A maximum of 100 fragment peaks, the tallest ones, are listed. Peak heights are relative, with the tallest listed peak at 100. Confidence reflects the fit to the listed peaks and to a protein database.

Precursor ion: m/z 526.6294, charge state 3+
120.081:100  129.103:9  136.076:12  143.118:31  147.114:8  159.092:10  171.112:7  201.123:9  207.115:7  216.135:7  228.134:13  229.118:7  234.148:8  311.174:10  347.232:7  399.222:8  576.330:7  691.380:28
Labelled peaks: 120.081 (F immonium), 143.118 (LG-CO internal), 228.134 (LGG internal), 159.092 (W immonium), 129.103 (y(1)-H2O), 201.123 (IS internal), 234.148 (y(2)), 147.114 (y(1)), 216.135 (y(2)-H2O), 171.112 (LG internal), 576.330 (y(5)), 347.232 (y(3))
Sequence: WLGGLLTNFQTISK (very likely)
Chemical formula: C74H116N18O20; Monoisotopic mass: 1576.8613 Da; Bond coverage: 4 of 13; Neutral mass: 1576.866 Da; Residues the ladder does not order: W1-F9, Q10-T11

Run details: The sample was prepared from Microbacterium sp. The sample: strain: HG3. Proteins were proteolysed with trypsin. Spectra were acquired on Q Exactive HF.